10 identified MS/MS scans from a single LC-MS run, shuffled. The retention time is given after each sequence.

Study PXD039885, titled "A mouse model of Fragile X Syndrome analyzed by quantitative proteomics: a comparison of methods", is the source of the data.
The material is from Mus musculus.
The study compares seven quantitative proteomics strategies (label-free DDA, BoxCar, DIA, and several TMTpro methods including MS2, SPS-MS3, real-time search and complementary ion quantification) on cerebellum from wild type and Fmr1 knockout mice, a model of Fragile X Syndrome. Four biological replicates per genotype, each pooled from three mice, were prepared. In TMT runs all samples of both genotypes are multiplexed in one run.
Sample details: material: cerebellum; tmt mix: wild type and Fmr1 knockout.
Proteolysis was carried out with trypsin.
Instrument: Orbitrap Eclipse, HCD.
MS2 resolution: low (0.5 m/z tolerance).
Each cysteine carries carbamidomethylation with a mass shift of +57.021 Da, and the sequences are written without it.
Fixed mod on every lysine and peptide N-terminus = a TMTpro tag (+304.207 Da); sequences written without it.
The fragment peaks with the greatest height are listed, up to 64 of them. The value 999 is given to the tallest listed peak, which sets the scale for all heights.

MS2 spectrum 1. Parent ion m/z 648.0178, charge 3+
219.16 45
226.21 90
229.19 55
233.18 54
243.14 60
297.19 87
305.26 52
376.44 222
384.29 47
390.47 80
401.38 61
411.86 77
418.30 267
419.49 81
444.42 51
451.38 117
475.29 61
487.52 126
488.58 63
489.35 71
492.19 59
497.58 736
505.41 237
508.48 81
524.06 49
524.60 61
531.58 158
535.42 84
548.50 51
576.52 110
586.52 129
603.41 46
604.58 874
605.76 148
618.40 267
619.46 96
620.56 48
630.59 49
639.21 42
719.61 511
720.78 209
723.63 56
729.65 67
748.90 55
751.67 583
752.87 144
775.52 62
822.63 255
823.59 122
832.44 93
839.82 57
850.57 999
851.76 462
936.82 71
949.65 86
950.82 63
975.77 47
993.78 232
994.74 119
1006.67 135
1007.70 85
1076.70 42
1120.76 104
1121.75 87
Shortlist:
- LSVFANGVMTSIQDR - near certain
Annotation: 418.30 = y3, 531.58 = y4, 618.40 = y5, 850.57 = y7, 949.65 = y8, 1006.67 = y9, 1120.76 = y10, 505.41 = b2, 604.58 = b3, 751.67 = b4, 376.44 = b4++, 822.63 = b5, 936.82 = b6, 993.78 = b7, 497.58 = b7++, 401.38 = y3-NH3, 487.52 = b2-H2O, 586.52 = b3-H2O, 975.77 = b7-H2O, 390.47 = a1, 576.52 = a3, 723.63 = a4, 719.61 = y6 or y13++, 419.49 = y3 isotope, 605.76 = b3 isotope, 619.46 = y5 isotope, 823.59 = b5 isotope, 851.76 = y7 isotope, 950.82 = y8 isotope, 994.74 = b7 isotope, 1007.70 = y9 isotope, 1121.75 = y10 isotope
tR = 62.2 min

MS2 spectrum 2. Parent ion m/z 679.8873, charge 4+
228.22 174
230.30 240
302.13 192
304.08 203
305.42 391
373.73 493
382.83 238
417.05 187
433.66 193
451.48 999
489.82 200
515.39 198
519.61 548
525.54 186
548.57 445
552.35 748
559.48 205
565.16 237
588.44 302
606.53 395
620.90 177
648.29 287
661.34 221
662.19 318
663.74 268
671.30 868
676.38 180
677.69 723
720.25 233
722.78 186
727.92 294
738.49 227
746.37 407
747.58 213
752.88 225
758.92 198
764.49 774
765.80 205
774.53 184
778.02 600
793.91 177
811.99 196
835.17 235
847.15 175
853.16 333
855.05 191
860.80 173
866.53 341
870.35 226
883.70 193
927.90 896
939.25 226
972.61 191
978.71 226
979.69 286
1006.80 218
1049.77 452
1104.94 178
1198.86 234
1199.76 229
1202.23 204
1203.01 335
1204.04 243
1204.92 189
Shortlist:
- TLSASVDAITIHSHLWQTK - near certain
Annotation: 451.48 = y1, 552.35 = y2, 866.53 = y4, 979.69 = y5, 671.30 = y8++, 778.02 = y10++, 870.35 = y12++, 927.90 = y13++, 519.61 = b2, 606.53 = b3, 677.69 = b4, 764.49 = b5, 978.71 = b7, 1049.77 = b8, 722.78 = b17+++, 588.44 = b3-H2O, 860.80 = b14-H2O++
tR = 51.4 min

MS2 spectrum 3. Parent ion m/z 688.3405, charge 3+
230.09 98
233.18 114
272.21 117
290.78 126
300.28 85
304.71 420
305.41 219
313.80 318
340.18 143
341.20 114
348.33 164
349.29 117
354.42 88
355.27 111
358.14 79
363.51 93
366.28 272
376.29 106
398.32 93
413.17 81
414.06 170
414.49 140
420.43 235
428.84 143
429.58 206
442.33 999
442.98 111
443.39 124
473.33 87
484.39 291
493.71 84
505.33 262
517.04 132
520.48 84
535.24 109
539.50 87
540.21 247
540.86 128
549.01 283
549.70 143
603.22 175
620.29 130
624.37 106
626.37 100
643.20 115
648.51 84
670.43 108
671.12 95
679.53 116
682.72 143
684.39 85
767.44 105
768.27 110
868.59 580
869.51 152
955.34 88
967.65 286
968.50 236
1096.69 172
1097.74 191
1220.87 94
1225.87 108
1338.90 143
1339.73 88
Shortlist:
- HPSVNQEVTFDESNR - near certain
Annotation: 376.29 = y3, 505.33 = y4, 620.29 = y5, 767.44 = y6, 868.59 = y7, 1338.90 = y11, 442.33 = b1, 539.50 = b2, 626.37 = b3, 313.80 = b3++, 363.51 = b4++, 420.43 = b5++, 272.21 = y2-NH3, 358.14 = y3-H2O, 414.49 = a1, 484.39 = y8++ or b6++, 549.01 = y9++ or b7++, 967.65 = b6 or y8, 1096.69 = b7 or y9, 682.72 = p-H2O+++, 869.51 = y7 isotope, 1339.73 = y11 isotope
tR = 34.9 min

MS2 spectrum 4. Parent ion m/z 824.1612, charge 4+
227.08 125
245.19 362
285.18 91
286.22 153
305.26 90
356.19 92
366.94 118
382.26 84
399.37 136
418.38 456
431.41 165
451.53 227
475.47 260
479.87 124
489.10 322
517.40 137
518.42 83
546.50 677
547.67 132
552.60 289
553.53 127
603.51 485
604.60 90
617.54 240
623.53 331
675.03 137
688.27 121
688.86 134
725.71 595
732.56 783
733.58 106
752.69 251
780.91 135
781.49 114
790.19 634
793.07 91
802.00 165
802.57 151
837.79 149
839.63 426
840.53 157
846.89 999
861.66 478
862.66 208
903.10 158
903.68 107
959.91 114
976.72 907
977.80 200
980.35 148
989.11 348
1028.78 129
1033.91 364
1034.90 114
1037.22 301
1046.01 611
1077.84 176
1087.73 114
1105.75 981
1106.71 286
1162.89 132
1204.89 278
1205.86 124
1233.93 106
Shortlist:
- LGAGEEDEVNGNLLETDAEGHSEATK - near certain
Annotation: 451.53 = y1, 552.60 = y2, 623.53 = y3, 752.69 = y4, 839.63 = y5, 976.72 = y6, 1033.91 = y7, 1162.89 = y8, 1233.93 = y9, 617.54 = y9++, 675.03 = y10++, 725.71 = y11++, 790.19 = y12++, 846.89 = y13++, 903.10 = y14++, 1046.01 = y17++, 418.38 = b1, 475.47 = b2, 546.50 = b3, 603.51 = b4, 732.56 = b5, 861.66 = b6, 1105.75 = b8, 1204.89 = b9, 802.00 = b13++, 837.79 = y13-H2O++, 1087.73 = b8-H2O, 793.07 = b13-H2O++, 489.10 = y6++ or b7++, 959.91 = y25+++ or y15++, 547.67 = b3 isotope, 553.53 = y2 isotope, 604.60 = b4 isotope, 733.58 = b5 isotope, 840.53 = y5 isotope, 862.66 = b6 isotope, 977.80 = y6 isotope, 1034.90 = y7 isotope, 1106.71 = b8 isotope, 1205.86 = b9 isotope
tR = 46.3 min

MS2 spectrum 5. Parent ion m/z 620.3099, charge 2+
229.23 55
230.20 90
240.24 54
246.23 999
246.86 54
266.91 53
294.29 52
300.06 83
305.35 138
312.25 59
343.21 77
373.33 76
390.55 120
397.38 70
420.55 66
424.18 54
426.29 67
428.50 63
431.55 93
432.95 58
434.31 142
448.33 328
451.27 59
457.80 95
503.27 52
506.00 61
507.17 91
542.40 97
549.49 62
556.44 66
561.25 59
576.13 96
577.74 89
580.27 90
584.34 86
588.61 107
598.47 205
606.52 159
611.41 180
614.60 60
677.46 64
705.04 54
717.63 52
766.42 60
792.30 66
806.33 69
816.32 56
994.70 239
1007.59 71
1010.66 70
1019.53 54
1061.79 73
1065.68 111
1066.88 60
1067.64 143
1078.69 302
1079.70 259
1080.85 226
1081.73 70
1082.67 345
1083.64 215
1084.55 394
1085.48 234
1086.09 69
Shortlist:
- ETAADSDAR - near certain
Annotation: 246.23 = y2, 448.33 = y4, 434.31 = b1, 606.52 = b3, 677.46 = b4, 994.70 = b7, 1065.68 = b8, 229.23 = y2-NH3, 343.21 = y3-H2O, 588.61 = b3-H2O, 611.41 = p-H2O++
tR = 28.3 min

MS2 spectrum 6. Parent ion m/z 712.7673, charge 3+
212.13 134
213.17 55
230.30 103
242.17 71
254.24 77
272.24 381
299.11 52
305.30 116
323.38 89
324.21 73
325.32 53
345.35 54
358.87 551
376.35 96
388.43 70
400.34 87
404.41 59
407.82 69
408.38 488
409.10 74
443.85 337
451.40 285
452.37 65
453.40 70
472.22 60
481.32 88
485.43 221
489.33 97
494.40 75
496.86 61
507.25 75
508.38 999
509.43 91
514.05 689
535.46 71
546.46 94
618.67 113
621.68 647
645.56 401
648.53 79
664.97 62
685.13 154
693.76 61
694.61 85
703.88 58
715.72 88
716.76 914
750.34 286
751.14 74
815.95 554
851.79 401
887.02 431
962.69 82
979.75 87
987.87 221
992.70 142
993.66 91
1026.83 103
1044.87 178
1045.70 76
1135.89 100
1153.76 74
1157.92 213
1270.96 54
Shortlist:
- ALGVAVATGLQTELGK - near certain
Annotation: 451.40 = y1, 508.38 = y2, 621.68 = y3, 851.79 = y5, 979.75 = y6, 376.35 = b1, 489.33 = b2, 546.46 = b3, 645.56 = b4, 716.76 = b5, 887.02 = b7, 987.87 = b8, 1044.87 = b9, 1157.92 = b10, 962.69 = y6-NH3, 485.43 = b8-H2O++, 1026.83 = b9-H2O, 514.05 = b9-H2O++, 685.13 = b12-H2O++, 452.37 = y1 isotope, 509.43 = y2 isotope, 1045.70 = b9 isotope
tR = 61.1 min

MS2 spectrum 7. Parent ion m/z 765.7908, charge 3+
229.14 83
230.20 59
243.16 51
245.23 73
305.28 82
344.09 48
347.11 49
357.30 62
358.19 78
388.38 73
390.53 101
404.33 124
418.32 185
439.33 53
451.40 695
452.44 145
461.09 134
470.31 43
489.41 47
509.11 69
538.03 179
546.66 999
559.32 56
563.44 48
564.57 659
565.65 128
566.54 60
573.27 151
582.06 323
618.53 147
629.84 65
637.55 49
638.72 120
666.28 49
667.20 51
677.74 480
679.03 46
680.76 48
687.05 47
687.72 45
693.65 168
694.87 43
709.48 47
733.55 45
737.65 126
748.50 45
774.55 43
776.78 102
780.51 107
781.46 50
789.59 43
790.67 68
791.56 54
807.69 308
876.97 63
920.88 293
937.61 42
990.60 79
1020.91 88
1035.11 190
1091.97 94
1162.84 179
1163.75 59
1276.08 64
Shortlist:
- IFQNLNGALDEVILK - near certain
Annotation: 451.40 = y1, 564.57 = y2, 677.74 = y3, 776.78 = y4, 1020.91 = y6, 418.32 = b1, 693.65 = b3, 807.69 = b4, 920.88 = b5, 461.09 = b5++, 1091.97 = b7, 546.66 = b7++, 1162.84 = b8, 582.06 = b8++, 1276.08 = b9, 638.72 = b9++, 789.59 = b4-H2O, 790.67 = b4-NH3, 573.27 = b8-H2O++, 687.05 = b10-H2O++, 390.53 = a1, 452.44 = y1 isotope, 1163.75 = b8 isotope
tR = 70.2 min

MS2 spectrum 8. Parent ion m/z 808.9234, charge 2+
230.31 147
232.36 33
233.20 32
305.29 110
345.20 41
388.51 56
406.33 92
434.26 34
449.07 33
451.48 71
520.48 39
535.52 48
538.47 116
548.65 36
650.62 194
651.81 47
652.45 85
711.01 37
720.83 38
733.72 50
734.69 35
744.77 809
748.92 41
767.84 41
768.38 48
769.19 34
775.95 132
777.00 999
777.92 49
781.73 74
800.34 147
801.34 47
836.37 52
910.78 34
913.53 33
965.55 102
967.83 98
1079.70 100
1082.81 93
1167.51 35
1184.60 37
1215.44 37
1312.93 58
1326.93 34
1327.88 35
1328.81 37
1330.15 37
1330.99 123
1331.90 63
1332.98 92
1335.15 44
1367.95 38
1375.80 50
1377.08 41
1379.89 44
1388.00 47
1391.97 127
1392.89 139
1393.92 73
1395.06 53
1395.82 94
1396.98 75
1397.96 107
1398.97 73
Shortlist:
- TEDWENSK - near certain
Annotation: 451.48 = y1, 538.47 = y2, 652.45 = y3, 781.73 = y4, 967.83 = y5, 1082.81 = y6, 406.33 = b1, 535.52 = b2, 650.62 = b3, 965.55 = b5, 1079.70 = b6, 520.48 = y2-H2O, 800.34 = p-H2O++, 651.81 = b3 isotope
tR = 39.9 min

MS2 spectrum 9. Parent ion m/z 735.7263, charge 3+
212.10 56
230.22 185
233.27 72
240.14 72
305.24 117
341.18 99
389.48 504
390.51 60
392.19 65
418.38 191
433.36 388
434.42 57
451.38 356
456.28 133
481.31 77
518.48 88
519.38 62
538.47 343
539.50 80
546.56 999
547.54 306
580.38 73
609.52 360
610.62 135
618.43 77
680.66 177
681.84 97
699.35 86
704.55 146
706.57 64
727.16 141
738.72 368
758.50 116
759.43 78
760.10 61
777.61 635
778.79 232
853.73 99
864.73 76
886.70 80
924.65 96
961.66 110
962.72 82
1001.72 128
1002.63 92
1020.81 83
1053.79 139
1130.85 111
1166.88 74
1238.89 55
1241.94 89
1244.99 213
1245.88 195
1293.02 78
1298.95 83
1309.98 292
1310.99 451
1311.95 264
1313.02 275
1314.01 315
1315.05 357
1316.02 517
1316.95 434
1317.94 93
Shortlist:
- QIPDQDENPSPAASK - near certain
Annotation: 451.38 = y1, 538.47 = y2, 609.52 = y3, 305.24 = y3++, 680.66 = y4, 777.61 = y5, 389.48 = y5++, 864.73 = y6, 961.66 = y7, 481.31 = y7++, 433.36 = b1, 546.56 = b2, 758.50 = b4, 886.70 = b5, 1001.72 = b6, 518.48 = a2, 539.50 = y2 isotope, 547.54 = b2 isotope, 610.62 = y3 isotope, 681.84 = y4 isotope, 778.79 = y5 isotope, 962.72 = y7 isotope, 1002.63 = b6 isotope
tR = 38.2 min

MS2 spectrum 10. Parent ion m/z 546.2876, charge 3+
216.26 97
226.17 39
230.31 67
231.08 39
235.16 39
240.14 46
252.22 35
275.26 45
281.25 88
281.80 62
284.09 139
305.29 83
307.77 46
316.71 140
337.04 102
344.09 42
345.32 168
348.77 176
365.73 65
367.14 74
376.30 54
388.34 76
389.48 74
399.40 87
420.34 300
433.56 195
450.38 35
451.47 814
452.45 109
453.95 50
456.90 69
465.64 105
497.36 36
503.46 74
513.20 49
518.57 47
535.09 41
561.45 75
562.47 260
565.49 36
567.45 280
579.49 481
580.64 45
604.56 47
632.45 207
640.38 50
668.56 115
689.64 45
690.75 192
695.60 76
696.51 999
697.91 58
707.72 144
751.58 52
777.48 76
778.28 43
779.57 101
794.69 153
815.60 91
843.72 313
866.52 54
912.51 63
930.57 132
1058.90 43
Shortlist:
- DM(ox)EFSQQK - near certain
Annotation: 451.47 = y1, 579.49 = y2, 707.72 = y3, 794.69 = y4, 420.34 = b1, 567.45 = b2, 696.51 = b3, 348.77 = b3++, 843.72 = b4, 930.57 = b5, 433.56 = y1-H2O, 562.47 = y2-NH3, 689.64 = y3-H2O, 456.90 = b5-H2O++, 668.56 = a3, 452.45 = y1 isotope, 580.64 = y2 isotope
tR = 36.1 min